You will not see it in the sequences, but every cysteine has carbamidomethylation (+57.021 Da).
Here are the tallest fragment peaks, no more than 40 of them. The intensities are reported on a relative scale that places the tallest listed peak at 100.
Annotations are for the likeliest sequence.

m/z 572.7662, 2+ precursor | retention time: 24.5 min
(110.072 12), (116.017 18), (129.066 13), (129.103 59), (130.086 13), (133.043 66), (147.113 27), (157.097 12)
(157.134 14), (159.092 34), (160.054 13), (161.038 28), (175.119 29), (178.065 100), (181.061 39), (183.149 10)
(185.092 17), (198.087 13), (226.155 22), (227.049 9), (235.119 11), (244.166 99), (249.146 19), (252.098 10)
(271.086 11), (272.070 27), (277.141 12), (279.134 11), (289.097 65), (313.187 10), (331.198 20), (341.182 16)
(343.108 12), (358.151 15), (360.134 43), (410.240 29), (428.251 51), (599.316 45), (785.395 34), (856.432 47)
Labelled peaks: 147.113 is y1, 244.166 is y2, 331.198 is y3, 428.251 is y4, 599.316 is y6, 785.395 is y7, 856.432 is y8, 289.097 is b2, 360.134 is b3, 129.103 is y1-H2O, 130.086 is y1-NH3, 226.155 is y2-H2O, 313.187 is y3-H2O, 410.240 is y4-H2O, 271.086 is b2-H2O, 272.070 is b2-NH3, 343.108 is b3-NH3, 133.043 is a1, 157.097 is internal PS-CO, 185.092 is internal PS, 358.151 is internal WGN, 159.092 is Imm-W
Match: CQAWGNPSPK - almost certain
Modifications: only the fixed ones
Elemental formula: C49H73N15O15S

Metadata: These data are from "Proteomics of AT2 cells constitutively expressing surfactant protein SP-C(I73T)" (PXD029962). Organism: Mus musculus. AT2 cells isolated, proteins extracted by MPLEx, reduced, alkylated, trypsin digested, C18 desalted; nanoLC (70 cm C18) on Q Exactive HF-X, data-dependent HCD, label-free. Recorded for this sample: strain: C57BL/6J; material: isolated lung alveolar type 2 cells; genotype: wild type (WT/CreERT). Protein cleavage by trypsin. The data were collected using HCD fragmentation.